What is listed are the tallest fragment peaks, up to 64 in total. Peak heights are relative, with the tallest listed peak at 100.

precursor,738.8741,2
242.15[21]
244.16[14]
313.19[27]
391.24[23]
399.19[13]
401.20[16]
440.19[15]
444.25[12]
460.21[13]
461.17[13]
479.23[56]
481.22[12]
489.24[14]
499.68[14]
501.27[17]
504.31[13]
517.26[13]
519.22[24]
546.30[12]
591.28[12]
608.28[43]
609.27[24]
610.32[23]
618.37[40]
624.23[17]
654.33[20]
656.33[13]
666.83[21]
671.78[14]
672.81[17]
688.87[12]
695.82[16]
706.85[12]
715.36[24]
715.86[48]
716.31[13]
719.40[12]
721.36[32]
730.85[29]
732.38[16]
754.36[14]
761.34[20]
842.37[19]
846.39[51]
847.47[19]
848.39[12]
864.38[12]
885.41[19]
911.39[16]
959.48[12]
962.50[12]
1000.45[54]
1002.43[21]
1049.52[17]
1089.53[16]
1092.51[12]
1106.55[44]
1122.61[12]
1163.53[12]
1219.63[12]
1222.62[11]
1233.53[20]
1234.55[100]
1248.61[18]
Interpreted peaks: y_2 = 244.16 | y_3 = 391.24 | y_4 = 504.31 | y_11++ = 610.32 | y_5 = 618.37 | y_6 = 719.40 | y_7 = 847.47 | y_8 = 962.50 | y_9 = 1049.52 | y_10-NH3 = 1089.53 | y_10 = 1106.55 | y_11 = 1219.63
Leading candidate: EQLGSDQTNLFPK
Assignment confidence: confident, 99%
PTMs: none
Elemental formula: C64H101N17O23
Backbone bonds with an ion: 10 of 12
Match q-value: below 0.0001
Taxon: Homo sapiens
Neutral mass: 1475.734 Da
Order not fixed by the main ion series: E1-Q2, P12-K13

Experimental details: Material from Homo sapiens was analysed. Recorded for this sample: material: cerebral cortex; clinical group: Alzheimer disease; extract: sarkosyl-insoluble fraction. Digest: trypsin. These spectra were measured on timsTOF Pro.